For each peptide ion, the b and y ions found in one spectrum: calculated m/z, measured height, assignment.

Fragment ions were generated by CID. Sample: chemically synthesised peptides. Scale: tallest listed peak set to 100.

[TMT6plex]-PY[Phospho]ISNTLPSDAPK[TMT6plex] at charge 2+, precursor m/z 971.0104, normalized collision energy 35
376.276 37 = y1 / 473.328 43 = y2 /
544.366 99 = y3 / 570.253 5 = b2 /
659.393 4 = y4 / 683.337 12 = b3 /
746.425 3 = y5 / 770.369 2 = b4 /
843.477 100 = y6 / 884.412 15 = b5 /
956.561 12 = y7 / 985.459 4 = b6 /
1057.609 8 = y8 / 1098.543 19 = b7 /
1171.652 5 = y9 / 1258.684 11 = y10 /
1282.628 2 = b9 / 1371.768 5 = y11 /
1397.655 100 = b10 / 1468.692 23 = b11 /
1565.745 1 = b12 / 1614.798 1 = y12

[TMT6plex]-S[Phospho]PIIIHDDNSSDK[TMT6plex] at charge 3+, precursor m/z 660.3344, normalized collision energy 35
289.671 3 = y3^2 / 376.276 56 = y1 /
397.169 44 = b1 / 447.722 2 = y6^2 /
485.770 31 = b6^2 / 491.303 21 = y2 /
494.221 8 = b2 / 505.235 6 = y7^2 /
543.283 36 = b7^2 / 573.765 74 = y8^2 /
578.335 34 = y3 / 600.797 60 = b8^2 /
607.305 34 = b3 / 630.307 33 = y9^2 /
665.367 12 = y4 / 686.849 25 = y10^2 /
701.334 14 = b10^2 / 720.389 37 = b4 /
743.391 1 = y11^2 / 744.850 7 = b11^2 /
779.410 30 = y5 / 791.917 100 = y12^2 /
802.364 28 = b12^2 / 833.474 59 = b5 /
894.437 30 = y6 / 970.532 5 = b6 /
1009.464 36 = y7 / 1146.522 14 = y8 /
1259.607 1 = y9

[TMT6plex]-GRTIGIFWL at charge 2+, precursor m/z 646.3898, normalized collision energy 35
318.181 9 = y2 / 357.727 5 = b5^2 /
414.269 11 = b6^2 / 443.293 3 = b2 /
465.250 4 = y3 / 487.803 52 = b7^2 /
544.340 1 = b3 / 580.843 100 = b8^2 /
657.424 1 = b4 / 714.446 3 = b5 /
827.530 17 = b6 / 849.487 1 = y7 /
974.598 43 = b7 / 1160.678 3 = b8

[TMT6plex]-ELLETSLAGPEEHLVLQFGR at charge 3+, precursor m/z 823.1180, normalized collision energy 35
359.213 9 = b1 / 360.214 1 = y6^2 /
379.209 17 = y3 / 416.756 2 = y7^2 /
472.297 14 = b2 / 485.285 16 = y8^2 /
507.267 23 = y4 / 549.806 16 = y9^2 /
585.381 27 = b3 / 614.328 3 = y10^2 /
620.352 69 = y5 / 662.854 94 = y11^2 /
691.365 100 = y12^2 / 714.424 33 = b4 /
719.420 66 = y6 / 726.883 49 = y13^2 /
783.425 14 = y14^2 / 815.471 11 = b5 /
832.504 49 = y7 / 874.967 39 = b14^2 /
877.465 14 = y16^2 / 902.503 35 = b6 /
924.501 66 = b15^2 / 941.987 4 = y17^2 /
969.563 40 = y8 / 981.043 17 = b16^2 /
998.529 17 = y18^2 / 1015.587 28 = b7 /
1045.073 44 = b17^2 / 1055.071 9 = y19^2 /
1086.624 70 = b8 / 1098.605 16 = y9 /
1118.607 10 = b18^2 / 1143.646 52 = b9 /
1147.118 7 = b19^2 / 1227.648 5 = y10 /
1240.699 1 = b10 / 1324.701 26 = y11 /
1369.741 9 = b11 / 1381.722 32 = y12 /
1452.759 14 = y13 / 1498.784 13 = b12 /
1635.843 1 = b13

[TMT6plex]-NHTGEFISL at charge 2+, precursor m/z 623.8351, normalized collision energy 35
219.134 2 = y2 / 332.218 1 = y3 /
384.696 14 = b5^2 / 458.230 100 = b6^2 /
479.286 1 = y4 / 481.272 5 = b2 /
514.772 65 = b7^2 / 558.288 43 = b8^2 /
582.320 3 = b3 / 639.341 1 = b4 /
766.398 1 = y7 / 768.384 8 = b5 /
915.452 9 = b6 / 1028.536 5 = b7

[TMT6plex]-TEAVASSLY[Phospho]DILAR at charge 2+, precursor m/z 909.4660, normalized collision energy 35
331.218 15 = b1 / 359.240 14 = y3 /
460.260 68 = b2 / 472.324 100 = y4 /
515.752 6 = y8^2 / 531.298 79 = b3 /
559.268 4 = y9^2 / 587.351 10 = y5 /
630.366 99 = b4 / 644.321 4 = y11^2 /
679.839 2 = y12^2 / 701.403 91 = b5 /
744.361 6 = y13^2 / 788.435 51 = b6 /
830.381 26 = y6 / 875.467 26 = b7 /
943.465 19 = y7 / 988.551 10 = b8 /
1030.497 41 = y8 / 1117.529 66 = y9 /
1188.566 95 = y10 / 1231.581 10 = b9 /
1287.634 38 = y11 / 1346.608 72 = b10 /
1358.672 49 = y12 / 1459.692 23 = b11 /
1487.714 7 = y13 / 1572.776 18 = b12 /
1643.813 20 = b13

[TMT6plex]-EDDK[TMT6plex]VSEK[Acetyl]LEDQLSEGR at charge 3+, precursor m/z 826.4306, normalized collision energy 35
232.140 2 = y2 / 359.213 3 = b1 /
361.183 1 = y3 / 402.696 1 = y7^2 /
448.215 5 = y4 / 473.766 5 = b4^2 /
474.240 25 = b2 / 523.300 6 = b5^2 /
523.759 9 = y9^2 / 561.299 5 = y5 /
566.816 8 = b6^2 / 589.267 38 = b3 /
608.812 1 = y10^2 / 631.337 22 = b7^2 /
673.333 10 = y11^2 / 689.358 44 = y6 /
716.390 32 = b8^2 / 772.932 29 = b9^2 /
804.385 16 = y7 / 837.454 14 = b10^2 /
894.967 100 = b11^2 / 933.427 9 = y8 /
946.525 18 = b4 / 958.996 12 = b12^2 /
1002.526 10 = y15^2 / 1015.538 10 = b13^2 /
1045.593 3 = b5 / 1046.511 9 = y9 /
1060.039 7 = y16^2 / 1123.576 13 = b15^2 /
1132.625 1 = b6 / 1152.086 5 = b16^2 /
1216.617 4 = y10 / 1261.668 2 = b7 /
1345.659 1 = y11 / 1432.691 5 = y12

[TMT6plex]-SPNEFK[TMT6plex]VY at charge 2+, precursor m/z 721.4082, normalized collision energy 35
317.202 29 = b1 / 393.242 3 = y4^2 /
414.255 1 = b2 / 457.763 2 = y5^2 /
528.298 5 = b3 / 563.311 9 = y7^2 /
581.337 85 = b6^2 / 630.871 100 = b7^2 /
638.407 29 = y3 / 657.341 42 = b4 /
785.476 25 = y4 / 804.409 8 = b5 /
914.518 8 = y5 / 1028.561 5 = y6 /
1125.614 75 = y7